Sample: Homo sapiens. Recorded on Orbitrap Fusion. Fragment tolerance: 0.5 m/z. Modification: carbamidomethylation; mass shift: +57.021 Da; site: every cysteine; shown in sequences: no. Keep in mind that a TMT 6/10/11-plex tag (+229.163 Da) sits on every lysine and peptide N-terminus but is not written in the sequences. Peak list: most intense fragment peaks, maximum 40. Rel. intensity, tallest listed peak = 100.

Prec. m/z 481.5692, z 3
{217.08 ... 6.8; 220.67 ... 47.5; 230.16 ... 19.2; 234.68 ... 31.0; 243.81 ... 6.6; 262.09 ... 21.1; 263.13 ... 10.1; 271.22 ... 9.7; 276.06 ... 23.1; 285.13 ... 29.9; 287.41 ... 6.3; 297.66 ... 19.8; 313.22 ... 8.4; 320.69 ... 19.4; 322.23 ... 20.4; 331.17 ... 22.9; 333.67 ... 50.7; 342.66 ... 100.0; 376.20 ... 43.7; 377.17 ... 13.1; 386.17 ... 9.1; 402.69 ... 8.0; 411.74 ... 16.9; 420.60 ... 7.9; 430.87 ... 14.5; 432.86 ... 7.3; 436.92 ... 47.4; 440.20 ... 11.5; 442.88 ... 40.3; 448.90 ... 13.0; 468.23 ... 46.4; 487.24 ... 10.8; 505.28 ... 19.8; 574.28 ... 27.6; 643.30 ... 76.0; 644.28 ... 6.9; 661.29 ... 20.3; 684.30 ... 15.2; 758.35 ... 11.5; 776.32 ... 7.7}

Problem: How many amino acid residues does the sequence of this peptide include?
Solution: 8 residues in total.

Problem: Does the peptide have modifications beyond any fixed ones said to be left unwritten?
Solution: Yes, it carries phosphorylation on S6.

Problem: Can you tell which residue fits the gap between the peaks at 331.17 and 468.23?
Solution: Subtraction gives 137.06, which matches the residue mass of histidine (H) (137.06).

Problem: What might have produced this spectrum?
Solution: THTDSS[Phospho]EK
Chance of being right: 0.90
Other candidates: THTDS[Phospho]SEK, probability 0.10
The peaks do not settle the modification site.

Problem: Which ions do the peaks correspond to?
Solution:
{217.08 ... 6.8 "none"; 220.67 ... 47.5 "none"; 230.16 ... 19.2 "none"; 234.68 ... 31.0 "b2^2"; 243.81 ... 6.6 "none"; 262.09 ... 21.1 "none"; 263.13 ... 10.1 "none"; 271.22 ... 9.7 "none"; 276.06 ... 23.1 "none"; 285.13 ... 29.9 "b3^2"; 287.41 ... 6.3 "none"; 297.66 ... 19.8 "none"; 313.22 ... 8.4 "none"; 320.69 ... 19.4 "none"; 322.23 ... 20.4 "none"; 331.17 ... 22.9 "b1"; 333.67 ... 50.7 "b4-H2O^2"; 342.66 ... 100.0 "b4^2"; 376.20 ... 43.7 "y1"; 377.17 ... 13.1 "y1 iso1"; 386.17 ... 9.1 "b5^2"; 402.69 ... 8.0 "none"; 411.74 ... 16.9 "none"; 420.60 ... 7.9 "b6-H3PO4^2"; 430.87 ... 14.5 "none"; 432.86 ... 7.3 "none"; 436.92 ... 47.4 "none"; 440.20 ... 11.5 "a2"; 442.88 ... 40.3 "none"; 448.90 ... 13.0 "prec-H3PO4^3"; 468.23 ... 46.4 "b2"; 487.24 ... 10.8 "y2-H2O"; 505.28 ... 19.8 "y2"; 574.28 ... 27.6 "y3-H3PO4"; 643.30 ... 76.0 "none"; 644.28 ... 6.9 "none"; 661.29 ... 20.3 "y4-H3PO4"; 684.30 ... 15.2 "b4"; 758.35 ... 11.5 "none"; 776.32 ... 7.7 "y5-H3PO4"}

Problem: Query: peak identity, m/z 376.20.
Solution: Identity of m/z 376.20: y1 - the last residue (K), charge 1+.

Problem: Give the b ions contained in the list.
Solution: b1, b2, b3, b4 and b5.